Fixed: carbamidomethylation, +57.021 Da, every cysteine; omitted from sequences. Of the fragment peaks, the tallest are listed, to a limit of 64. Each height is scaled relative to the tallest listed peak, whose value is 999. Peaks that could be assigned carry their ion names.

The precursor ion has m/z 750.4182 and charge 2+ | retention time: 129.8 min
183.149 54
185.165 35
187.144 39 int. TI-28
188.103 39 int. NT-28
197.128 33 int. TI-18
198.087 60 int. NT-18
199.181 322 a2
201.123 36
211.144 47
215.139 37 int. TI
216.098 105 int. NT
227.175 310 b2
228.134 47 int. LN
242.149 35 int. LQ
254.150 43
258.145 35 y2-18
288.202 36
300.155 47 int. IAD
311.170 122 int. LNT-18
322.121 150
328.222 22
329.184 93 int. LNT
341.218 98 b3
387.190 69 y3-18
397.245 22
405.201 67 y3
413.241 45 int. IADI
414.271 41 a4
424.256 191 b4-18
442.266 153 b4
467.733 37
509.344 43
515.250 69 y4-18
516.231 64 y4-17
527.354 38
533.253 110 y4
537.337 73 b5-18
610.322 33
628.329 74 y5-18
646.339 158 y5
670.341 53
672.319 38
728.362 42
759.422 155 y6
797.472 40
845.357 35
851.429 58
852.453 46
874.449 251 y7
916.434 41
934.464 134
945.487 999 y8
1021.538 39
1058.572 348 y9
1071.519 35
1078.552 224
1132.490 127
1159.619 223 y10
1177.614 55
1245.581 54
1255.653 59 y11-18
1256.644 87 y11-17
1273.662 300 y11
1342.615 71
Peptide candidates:
1) LLNTIADILQEEK (confidence 99%)
PTMs: none; Chemical formula: C66H114N16O23; Calculated monoisotopic mass: 1498.8243 Da; Error: -1.6 ppm; Species: Homo sapiens; Precursor neutral mass: 1498.822 Da

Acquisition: The sample material stems from Homo sapiens. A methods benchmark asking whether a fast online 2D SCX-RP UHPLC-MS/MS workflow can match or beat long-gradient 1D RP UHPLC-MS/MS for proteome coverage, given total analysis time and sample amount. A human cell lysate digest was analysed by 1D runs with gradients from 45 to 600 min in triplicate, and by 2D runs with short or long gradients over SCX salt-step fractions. Sample conditions: run type: fraction series; material: cell lysate tryptic digest; method: 2D SCX-RP UHPLC-MS/MS, long gradients; fraction: SCX 20 mM salt step. The fragments were produced by HCD.